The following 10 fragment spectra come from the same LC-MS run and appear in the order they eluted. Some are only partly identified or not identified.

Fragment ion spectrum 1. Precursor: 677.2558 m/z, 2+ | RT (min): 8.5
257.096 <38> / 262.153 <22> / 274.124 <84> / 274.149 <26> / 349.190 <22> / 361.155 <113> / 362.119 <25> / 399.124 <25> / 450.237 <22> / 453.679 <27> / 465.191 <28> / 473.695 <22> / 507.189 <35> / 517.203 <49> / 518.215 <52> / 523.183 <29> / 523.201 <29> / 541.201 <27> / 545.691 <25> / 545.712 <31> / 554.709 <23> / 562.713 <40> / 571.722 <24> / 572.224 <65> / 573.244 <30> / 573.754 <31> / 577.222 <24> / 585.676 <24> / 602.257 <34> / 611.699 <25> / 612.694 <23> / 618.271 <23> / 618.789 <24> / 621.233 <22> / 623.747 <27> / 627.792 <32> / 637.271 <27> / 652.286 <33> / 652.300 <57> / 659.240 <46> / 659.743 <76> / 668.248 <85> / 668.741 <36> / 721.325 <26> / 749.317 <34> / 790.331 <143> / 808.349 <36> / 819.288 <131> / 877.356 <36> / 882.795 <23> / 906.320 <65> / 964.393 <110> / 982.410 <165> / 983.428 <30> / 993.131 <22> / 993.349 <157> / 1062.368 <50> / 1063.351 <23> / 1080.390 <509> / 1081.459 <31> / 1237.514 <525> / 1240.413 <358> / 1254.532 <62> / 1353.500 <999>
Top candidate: LC[Carbamidomethyl]SSSS[Phospho]SDTSSR
Posterior probability: 75%
Lower-ranked matches: LC[Carbamidomethyl]SSSSS[Phospho]DTSSR (20%)
Fragment matches for the first candidate:
- y2, 262.153
- b2, 274.124
- y3, 349.190
- b3, 361.155
- y4, 450.237
- b5-H2O, 517.203
- y11-H3PO4++, 571.722
- y11-H2O++, 611.699
- y6, 652.286
- parent-H2O++, 668.248
- parent-NH3++, 668.741
- y7-H3PO4, 721.325
- y8-H3PO4, 808.349
- y7, 819.288
- y8, 906.320
- y10-H3PO4, 982.410
- y9, 993.349
- y10-H2O, 1062.368
- y10-NH3, 1063.351
- y10, 1080.390
- y11, 1240.413
- parent, 1353.500

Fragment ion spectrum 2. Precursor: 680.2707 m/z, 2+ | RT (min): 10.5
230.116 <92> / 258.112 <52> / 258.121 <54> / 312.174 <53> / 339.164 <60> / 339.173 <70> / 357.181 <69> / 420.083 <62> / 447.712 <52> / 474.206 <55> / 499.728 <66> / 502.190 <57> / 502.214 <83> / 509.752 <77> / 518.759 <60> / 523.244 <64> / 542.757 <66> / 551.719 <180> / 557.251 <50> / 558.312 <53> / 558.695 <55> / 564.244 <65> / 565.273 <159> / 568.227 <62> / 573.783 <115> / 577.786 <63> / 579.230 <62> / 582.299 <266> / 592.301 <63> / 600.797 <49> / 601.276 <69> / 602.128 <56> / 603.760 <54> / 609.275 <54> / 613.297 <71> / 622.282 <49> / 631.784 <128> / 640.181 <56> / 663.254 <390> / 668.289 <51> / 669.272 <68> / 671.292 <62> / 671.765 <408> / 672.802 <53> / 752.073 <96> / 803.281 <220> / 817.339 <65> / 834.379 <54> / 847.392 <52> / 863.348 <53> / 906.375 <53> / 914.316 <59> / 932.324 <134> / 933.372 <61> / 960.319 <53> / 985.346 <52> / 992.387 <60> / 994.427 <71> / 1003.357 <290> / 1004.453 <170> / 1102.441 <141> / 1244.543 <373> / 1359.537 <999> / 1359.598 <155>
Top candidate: EQVAEETS[Phospho]GDSK
Posterior probability: 35%
Lower-ranked matches: EQVAEETSGDS[Phospho]K (35%); EQVAEET[Phospho]SGDSK (20%)
Fragment matches for the first candidate:
- a2, 230.116
- b2, 258.112
- b3-H2O, 339.164
- b3, 357.181
- y9++, 502.190
- y10++, 551.719
- b5, 557.251
- b6-H2O, 668.289
- b6-NH3, 669.272
- parent-NH3++, 671.765
- y7, 803.281
- y8-H2O, 914.316
- y8, 932.324
- y9-H2O, 985.346
- y9, 1003.357
- y10-H3PO4, 1004.453
- y10, 1102.441
- parent, 1359.537

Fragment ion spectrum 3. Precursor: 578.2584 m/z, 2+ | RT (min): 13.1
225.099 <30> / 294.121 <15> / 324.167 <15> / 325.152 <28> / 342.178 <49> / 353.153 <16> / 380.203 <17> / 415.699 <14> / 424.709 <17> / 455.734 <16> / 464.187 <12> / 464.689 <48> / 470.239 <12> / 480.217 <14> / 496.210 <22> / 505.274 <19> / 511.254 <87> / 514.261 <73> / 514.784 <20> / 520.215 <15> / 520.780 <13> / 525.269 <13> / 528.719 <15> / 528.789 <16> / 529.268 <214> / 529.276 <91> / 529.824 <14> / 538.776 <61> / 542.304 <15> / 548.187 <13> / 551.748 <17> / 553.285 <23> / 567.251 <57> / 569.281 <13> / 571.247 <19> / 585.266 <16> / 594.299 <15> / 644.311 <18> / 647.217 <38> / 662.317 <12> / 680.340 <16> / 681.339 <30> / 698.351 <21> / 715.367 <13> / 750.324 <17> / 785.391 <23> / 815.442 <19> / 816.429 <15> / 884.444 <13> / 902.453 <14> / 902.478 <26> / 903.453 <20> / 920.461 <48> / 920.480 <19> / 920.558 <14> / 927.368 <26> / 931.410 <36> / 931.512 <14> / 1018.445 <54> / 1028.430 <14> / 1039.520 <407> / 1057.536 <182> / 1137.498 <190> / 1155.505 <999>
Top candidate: HSSSVSLSS[Phospho]GK
Posterior probability: 85%
Lower-ranked matches: HSSSVSLS[Phospho]SGK (15%)
Fragment matches for the first candidate:
- b2, 225.099
- b3-H2O, 294.121
- b5-H2O, 480.217
- b10-H2O++, 496.210
- parent-H3PO4++, 529.268
- b6-H2O, 567.251
- y5, 571.247
- b6, 585.266
- b7-H2O, 680.340
- b7, 698.351
- b8, 785.391
- y10-H3PO4, 920.461
- y9, 931.410
- y10, 1018.445
- parent, 1155.505

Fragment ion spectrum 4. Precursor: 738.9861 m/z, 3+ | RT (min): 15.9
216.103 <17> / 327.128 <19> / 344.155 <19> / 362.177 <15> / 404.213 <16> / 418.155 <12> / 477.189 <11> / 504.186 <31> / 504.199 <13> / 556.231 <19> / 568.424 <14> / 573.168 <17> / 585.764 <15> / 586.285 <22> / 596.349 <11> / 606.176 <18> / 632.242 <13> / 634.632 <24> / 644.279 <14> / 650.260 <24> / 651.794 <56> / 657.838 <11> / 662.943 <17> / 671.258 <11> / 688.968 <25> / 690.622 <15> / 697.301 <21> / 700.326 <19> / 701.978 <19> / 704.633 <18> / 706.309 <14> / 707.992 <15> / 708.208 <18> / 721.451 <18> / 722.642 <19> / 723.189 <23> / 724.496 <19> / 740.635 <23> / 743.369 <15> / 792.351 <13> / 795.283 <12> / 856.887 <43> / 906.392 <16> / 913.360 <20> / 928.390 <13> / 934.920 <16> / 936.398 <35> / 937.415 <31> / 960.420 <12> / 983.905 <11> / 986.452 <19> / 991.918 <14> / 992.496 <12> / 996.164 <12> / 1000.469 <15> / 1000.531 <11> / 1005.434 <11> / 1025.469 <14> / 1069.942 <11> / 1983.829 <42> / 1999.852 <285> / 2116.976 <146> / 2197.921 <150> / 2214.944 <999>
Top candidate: SQQC[Carbamidomethyl]QGNELTRPS[Phospho]ASSQEK
Posterior probability: 35%
Lower-ranked matches: SQQC[Carbamidomethyl]QGNELTRPSAS[Phospho]SQEK (35%); SQQC[Carbamidomethyl]QGNELTRPSASS[Phospho]QEK (30%)
Fragment matches for the first candidate:
- b3-NH3, 327.128
- b3, 344.155
- y3, 404.213
- b4, 504.186
- y10++, 585.764
- b5, 632.242
- b11++, 651.794
- y12-H3PO4++, 657.838
- b6-H2O, 671.258
- b12++, 700.326
- y14-H3PO4++, 743.369
- y14++, 792.351
- y8, 913.360
- y16++, 936.398
- y17-NH3++, 991.918
- y17, 1999.852
- parent, 2214.944

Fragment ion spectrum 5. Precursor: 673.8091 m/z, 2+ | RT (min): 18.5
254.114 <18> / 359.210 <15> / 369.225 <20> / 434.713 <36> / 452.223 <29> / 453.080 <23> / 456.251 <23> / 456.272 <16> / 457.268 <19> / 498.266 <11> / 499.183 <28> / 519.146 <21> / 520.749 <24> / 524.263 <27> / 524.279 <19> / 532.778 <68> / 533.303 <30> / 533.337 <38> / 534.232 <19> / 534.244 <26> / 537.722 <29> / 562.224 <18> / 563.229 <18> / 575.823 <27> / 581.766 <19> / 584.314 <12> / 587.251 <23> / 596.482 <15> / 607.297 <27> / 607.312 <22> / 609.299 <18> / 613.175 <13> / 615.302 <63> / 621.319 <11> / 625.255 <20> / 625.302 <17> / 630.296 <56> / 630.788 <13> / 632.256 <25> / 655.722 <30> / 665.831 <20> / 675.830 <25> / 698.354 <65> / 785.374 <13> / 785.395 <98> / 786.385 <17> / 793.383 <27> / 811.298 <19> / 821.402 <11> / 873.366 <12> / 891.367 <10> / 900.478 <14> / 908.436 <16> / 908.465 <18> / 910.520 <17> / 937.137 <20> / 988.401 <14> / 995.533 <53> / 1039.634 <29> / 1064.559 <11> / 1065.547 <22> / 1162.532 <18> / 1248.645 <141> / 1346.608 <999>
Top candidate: SPS[Phospho]PISNQPSPR
Posterior probability: 99%
Fragment matches:
- b3-H3PO4, 254.114
- y3, 359.210
- y4, 456.251
- y9++, 498.266
- y10-H3PO4++, 532.778
- a5, 534.232
- b5, 562.224
- y10++, 581.766
- y5, 584.314
- y11++, 630.296
- y6, 698.354
- y7, 785.395
- b8-H3PO4, 793.383
- b8-H2O, 873.366
- b8, 891.367
- b9, 988.401
- y9, 995.533
- y10-H3PO4, 1064.559
- y10, 1162.532
- parent, 1346.608

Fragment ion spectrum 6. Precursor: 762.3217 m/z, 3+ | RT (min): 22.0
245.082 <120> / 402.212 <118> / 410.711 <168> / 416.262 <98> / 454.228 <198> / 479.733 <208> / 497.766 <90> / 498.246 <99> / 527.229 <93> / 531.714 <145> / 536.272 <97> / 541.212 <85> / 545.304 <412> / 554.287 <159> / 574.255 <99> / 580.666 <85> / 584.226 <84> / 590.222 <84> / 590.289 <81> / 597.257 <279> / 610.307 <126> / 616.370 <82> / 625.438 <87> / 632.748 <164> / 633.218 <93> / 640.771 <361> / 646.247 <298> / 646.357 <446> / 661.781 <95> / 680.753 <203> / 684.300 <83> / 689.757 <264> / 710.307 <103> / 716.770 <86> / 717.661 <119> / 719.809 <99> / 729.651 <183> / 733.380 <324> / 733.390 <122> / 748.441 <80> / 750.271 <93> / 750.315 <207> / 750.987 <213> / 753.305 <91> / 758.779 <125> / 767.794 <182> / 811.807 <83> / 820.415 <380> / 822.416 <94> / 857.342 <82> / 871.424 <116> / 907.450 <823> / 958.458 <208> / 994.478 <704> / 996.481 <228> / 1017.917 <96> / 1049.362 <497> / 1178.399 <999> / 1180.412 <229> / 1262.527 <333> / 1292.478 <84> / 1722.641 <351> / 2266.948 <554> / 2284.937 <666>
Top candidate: IHQDSES[Phospho]GDELSSSSTEQIR
Posterior probability: 85%
Lower-ranked matches: IHQDS[Phospho]ESGDELSSSSTEQIR (10%)
Fragment matches for the first candidate:
- y7++, 410.711
- y3, 416.262
- y8++, 454.228
- y4, 545.304
- y10++, 554.287
- b11-H3PO4++, 597.257
- b12-H3PO4++, 640.771
- b11++, 646.247
- y5, 646.357
- b12-H2O++, 680.753
- b13-H3PO4++, 684.300
- b12++, 689.757
- b6, 710.307
- parent-H3PO4+++, 729.651
- y6, 733.380
- b14-H2O++, 767.794
- b15-NH3++, 811.807
- y7, 820.415
- y8, 907.450
- y9, 994.478
- y18++, 1017.917
- b9, 1049.362
- b10, 1178.399
- b16-H2O, 1722.641

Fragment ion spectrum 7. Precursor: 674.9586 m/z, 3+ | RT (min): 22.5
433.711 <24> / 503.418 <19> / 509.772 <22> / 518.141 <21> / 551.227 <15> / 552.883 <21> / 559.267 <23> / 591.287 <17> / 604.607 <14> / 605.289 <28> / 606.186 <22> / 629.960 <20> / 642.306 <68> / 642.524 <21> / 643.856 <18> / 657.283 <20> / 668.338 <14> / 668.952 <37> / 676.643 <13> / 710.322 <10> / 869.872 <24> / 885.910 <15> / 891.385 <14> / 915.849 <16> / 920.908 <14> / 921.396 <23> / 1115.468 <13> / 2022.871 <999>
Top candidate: [Acetyl]-AAGGDHGSPDSYRS[Phospho]PLASR
Posterior probability: 60%
Lower-ranked matches: [Acetyl]-AAGGDHGSPDSYRSPLAS[Phospho]R (30%)
Fragment matches for the first candidate:
- y7++, 433.711
- y9-H3PO4++, 509.772
- b6, 551.227
- parent-H3PO4+++, 642.306
- b13++, 657.283
- parent-H2O+++, 668.952
- y6, 710.322
- y16++, 891.385
- parent, 2022.871

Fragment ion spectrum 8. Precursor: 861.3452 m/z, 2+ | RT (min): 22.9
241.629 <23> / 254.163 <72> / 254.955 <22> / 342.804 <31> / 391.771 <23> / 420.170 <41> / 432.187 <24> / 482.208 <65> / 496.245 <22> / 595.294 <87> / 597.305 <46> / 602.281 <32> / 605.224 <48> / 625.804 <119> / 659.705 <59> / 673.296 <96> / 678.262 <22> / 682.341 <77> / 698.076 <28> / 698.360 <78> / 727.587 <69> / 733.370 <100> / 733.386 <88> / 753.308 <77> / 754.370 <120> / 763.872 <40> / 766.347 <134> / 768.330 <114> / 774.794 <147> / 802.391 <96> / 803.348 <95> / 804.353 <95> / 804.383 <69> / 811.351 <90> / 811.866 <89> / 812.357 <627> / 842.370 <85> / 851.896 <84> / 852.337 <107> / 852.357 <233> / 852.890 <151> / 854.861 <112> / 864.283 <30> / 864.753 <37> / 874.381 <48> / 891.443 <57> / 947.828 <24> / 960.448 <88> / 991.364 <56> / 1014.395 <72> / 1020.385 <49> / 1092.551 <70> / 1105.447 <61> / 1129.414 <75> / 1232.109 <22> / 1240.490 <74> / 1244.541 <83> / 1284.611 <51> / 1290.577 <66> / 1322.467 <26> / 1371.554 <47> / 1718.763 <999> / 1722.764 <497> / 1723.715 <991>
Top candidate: RPEPSSDY[Phospho]DLS[Phospho]PAK
Posterior probability: 55%
Fragment matches:
- b2, 254.163
- y4, 482.208
- y5, 595.294
- y13-NH3++, 774.794
- parent-H3PO4++, 812.357
- parent-H2O++, 852.337
- b10, 1240.490
- y11-NH3, 1322.467

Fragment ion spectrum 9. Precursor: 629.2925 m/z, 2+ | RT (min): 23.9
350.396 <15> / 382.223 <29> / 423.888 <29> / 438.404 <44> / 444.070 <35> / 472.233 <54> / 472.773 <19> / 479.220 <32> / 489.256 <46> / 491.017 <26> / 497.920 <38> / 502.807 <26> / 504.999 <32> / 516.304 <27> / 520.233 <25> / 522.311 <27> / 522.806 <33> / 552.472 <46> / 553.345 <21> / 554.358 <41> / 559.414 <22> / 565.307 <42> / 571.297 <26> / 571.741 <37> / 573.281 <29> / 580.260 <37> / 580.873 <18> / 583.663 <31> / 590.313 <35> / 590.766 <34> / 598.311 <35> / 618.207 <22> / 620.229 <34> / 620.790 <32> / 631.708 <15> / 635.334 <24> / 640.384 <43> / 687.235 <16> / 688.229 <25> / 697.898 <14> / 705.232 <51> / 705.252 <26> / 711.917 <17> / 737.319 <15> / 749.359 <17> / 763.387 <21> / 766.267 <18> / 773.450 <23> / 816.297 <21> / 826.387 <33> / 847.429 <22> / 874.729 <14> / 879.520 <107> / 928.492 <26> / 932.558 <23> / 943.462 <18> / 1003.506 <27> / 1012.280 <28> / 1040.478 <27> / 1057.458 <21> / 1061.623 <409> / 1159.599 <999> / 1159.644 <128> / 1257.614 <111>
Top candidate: S[Phospho]LT[Phospho]RSPPAIR
Posterior probability: 90%
Fragment matches:
- y8++, 489.256
- b4-H3PO4, 520.233
- y5, 553.345
- b4, 618.207
- parent-NH3++, 620.790
- y6, 640.384
- b5-H2O, 687.235
- b5, 705.232
- y8-H3PO4, 879.520

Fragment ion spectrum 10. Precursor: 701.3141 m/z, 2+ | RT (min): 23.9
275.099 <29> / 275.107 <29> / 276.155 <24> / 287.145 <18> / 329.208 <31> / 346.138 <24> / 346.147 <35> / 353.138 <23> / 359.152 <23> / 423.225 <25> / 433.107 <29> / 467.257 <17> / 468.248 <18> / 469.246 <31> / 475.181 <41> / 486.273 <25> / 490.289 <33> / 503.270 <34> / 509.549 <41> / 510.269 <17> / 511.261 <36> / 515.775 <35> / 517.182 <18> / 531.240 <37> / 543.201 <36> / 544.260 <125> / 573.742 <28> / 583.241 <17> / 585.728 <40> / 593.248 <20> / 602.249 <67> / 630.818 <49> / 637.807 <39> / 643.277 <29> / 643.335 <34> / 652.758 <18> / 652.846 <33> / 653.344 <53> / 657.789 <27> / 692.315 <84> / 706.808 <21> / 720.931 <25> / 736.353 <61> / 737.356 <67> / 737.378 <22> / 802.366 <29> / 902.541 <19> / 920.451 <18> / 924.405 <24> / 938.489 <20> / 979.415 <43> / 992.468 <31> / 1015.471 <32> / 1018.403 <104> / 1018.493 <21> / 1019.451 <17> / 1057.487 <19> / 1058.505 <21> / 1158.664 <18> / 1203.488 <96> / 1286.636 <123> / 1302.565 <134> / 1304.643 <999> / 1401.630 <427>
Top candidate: VVGQTT[Phospho]PESFEK
Posterior probability: 75%
Lower-ranked matches: VVGQT[Phospho]TPESFEK (20%)
Fragment matches for the first candidate:
- y2, 276.155
- y3, 423.225
- b5-H2O, 467.257
- b5-NH3, 468.248
- y9++, 573.742
- y10-H2O++, 593.248
- y10++, 602.249
- y11-NH3++, 643.277
- parent-H2O++, 692.315
- y6, 736.353
- y8-H3PO4, 920.451
- b9, 979.415
- y8, 1018.403
- y10, 1203.488
- y11, 1302.565
- parent, 1401.630

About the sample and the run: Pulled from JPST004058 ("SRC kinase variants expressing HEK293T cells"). Organism: Homo sapiens. Sample conditions: strain: HEK293T; material: cell lysate; extract: TiO2 phosphopeptide enrichment; genotype: GFP only (control). The digestion used trypsin.